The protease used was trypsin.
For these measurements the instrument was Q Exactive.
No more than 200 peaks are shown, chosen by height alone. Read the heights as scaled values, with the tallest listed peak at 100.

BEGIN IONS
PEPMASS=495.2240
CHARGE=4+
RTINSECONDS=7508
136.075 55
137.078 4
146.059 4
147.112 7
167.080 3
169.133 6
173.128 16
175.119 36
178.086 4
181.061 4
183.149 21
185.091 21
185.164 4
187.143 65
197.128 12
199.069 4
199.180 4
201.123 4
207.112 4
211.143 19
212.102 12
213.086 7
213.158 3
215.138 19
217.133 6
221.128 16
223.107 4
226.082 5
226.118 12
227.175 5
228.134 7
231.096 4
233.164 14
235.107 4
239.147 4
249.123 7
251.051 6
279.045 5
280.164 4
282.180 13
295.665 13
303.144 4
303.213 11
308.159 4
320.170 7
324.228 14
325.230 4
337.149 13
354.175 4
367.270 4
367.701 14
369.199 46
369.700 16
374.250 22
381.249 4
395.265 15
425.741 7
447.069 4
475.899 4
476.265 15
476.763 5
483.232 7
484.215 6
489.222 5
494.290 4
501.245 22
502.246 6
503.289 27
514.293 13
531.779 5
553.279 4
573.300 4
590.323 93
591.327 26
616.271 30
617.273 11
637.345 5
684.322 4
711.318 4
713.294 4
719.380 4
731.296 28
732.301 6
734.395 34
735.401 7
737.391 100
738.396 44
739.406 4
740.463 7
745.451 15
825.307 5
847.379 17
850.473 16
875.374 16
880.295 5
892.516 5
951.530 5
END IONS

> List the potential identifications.
ENKFDDC[+45.9877]ETLFSEAKR (prob. 0.99)

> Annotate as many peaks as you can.
175.119 y1
178.086 b3-NH3++
187.143 int. TL-CO
197.128 int. TL-H2O
207.112 int. FS-CO
213.086 int. ET-H2O
215.138 int. TL
226.082 b2-H2O
231.096 int. ET
235.107 int. FS
251.051 int. C[+45.9877]E-CO
279.045 int. C[+45.9877]E
295.665 y5++
303.213 y2
354.175 b3-H2O
369.199 y6++
369.700 y6++ iso1
374.250 y3
425.741 y7++
476.265 y8++
476.763 y8++ iso1
501.245 b4-H2O
502.246 b4-H2O iso1
503.289 y4
531.779 y9-H2O++
573.300 y5-NH3
590.323 y5
591.327 y5 iso1
616.271 b5-H2O
617.273 b5-H2O iso1
719.380 y6-H2O
731.296 b6-H2O
732.301 b6-H2O iso1
737.391 y6
738.396 y6 iso1
739.406 y6 iso2
850.473 y7
880.295 b7-H2O
951.530 y8